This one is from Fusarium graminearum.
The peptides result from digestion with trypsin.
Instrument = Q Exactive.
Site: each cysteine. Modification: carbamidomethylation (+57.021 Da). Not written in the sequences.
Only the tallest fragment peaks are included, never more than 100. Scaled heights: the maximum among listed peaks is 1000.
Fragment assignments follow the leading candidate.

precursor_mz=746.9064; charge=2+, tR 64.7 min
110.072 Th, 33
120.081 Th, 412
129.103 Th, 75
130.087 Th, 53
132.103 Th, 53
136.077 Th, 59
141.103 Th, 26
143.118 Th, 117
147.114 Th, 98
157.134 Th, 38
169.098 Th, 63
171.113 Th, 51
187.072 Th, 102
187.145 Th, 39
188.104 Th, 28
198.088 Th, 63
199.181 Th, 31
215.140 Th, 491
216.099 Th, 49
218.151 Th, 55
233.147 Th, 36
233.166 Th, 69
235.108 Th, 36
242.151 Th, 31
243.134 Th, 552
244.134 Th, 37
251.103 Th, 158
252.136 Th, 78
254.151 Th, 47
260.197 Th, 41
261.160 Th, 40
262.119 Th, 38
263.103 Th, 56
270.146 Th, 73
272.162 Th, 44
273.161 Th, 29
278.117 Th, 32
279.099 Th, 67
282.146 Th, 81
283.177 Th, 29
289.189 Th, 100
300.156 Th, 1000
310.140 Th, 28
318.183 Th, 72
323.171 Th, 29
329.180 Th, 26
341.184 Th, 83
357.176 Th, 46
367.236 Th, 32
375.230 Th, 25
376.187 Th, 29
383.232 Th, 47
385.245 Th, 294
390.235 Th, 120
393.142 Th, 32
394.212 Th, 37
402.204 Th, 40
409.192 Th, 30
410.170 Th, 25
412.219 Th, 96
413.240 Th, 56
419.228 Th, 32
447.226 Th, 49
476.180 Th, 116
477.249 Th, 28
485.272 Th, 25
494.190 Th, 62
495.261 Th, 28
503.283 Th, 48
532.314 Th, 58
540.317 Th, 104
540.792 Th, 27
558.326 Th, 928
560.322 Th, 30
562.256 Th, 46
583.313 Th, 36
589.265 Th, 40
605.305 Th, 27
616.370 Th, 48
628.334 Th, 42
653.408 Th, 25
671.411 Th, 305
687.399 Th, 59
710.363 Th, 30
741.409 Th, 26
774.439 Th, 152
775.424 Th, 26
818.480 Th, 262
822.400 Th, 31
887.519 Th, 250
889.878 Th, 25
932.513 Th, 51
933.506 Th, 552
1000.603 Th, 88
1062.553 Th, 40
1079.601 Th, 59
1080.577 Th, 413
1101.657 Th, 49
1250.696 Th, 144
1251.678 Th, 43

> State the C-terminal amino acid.
Lysine (K).

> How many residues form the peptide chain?
The peptide is 14 residues long.

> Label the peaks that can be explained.
immonium F (120.081); y(1)-H2O (129.103); y(1)-NH3 (130.087); internal PA-CO (141.103); internal GL-CO (143.118); y(1) (147.114); internal PA (169.098); internal GL (171.113); internal EG (187.072); a(2) (215.140); y(2) (218.151); internal LF-CO (233.166); internal FN(+0.98)-CO (235.108); b(2) (243.134); internal PAT-H2O (252.136); internal LF (261.160); internal FN(+0.98) (263.103); internal PAT (270.146); a(3) (272.162); b(3)-H2O (282.146); y(3) (289.189); b(3) (300.156); internal GLF (318.183); internal PATA (341.184); internal LFN(+0.98) (376.187); internal LPAT (383.232); a(4) (385.245); y(4) (390.235); internal FN(+0.98)F (410.170); internal PATAA (412.219); b(4) (413.240); internal EGLF (447.226); y(6)-H2O (540.317); y(10)(2+) (540.792); y(6) (558.326); y(7) (671.411); y(8) (818.480); b(7) (822.400); y(9) (933.506); y(10) (1080.577)

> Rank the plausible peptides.
LEGLFN(+0.98)FLPATAAK, confident